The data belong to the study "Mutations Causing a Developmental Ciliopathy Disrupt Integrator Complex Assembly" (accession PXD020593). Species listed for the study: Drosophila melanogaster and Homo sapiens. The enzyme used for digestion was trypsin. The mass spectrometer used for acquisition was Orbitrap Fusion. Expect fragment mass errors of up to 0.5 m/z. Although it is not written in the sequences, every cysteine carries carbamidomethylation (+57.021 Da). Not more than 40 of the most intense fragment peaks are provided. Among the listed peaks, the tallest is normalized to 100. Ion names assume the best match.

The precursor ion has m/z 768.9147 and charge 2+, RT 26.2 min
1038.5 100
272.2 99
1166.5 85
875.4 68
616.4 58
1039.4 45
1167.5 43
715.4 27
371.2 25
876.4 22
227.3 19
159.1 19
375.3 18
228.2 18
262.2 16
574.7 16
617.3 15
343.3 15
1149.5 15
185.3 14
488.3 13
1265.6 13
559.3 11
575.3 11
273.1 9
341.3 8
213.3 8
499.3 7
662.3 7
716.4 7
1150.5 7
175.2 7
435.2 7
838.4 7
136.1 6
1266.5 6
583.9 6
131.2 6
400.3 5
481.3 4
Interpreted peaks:
  175.2 y1 +R
  262.2 y2 +S
  375.3 y3 +I
  488.3 y4 +I
  559.3 y5 +A
  616.4 y6 +G
  715.4 y7 +V
  875.4 y8 +C
  1038.5 y9 +Y
  1166.5 y10 +Q
  583.9 y10++
  1265.6 y11 +V
  159.1 b2 +SA
  272.2 b3 +L
  371.2 b4 +V
  499.3 b5 +Q
  662.3 b6 +Y
  1149.5 y10-NH3
  574.7 y10-H2O++
  481.3 b5-H2O
  131.2 a2
  343.3 a4
  136.1 imm(Y)
  617.3 y6 13C
  876.4 y8 13C
  1039.4 y9 13C
  1150.5 y10-NH3 13C
  1167.5 y10 13C
  1266.5 y11 13C
Suggested sequence: SALVQYCVGAIISR
Posterior probability: 99%
Chemical formula: C67H113N19O20S
Calculated mass: 1535.8130 Da
Explained intensity: 87%
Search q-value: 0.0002
Protein match: Integrator complex subunit 10 (IntS10, Q9VZM7)
Observed mass: 1535.815 Da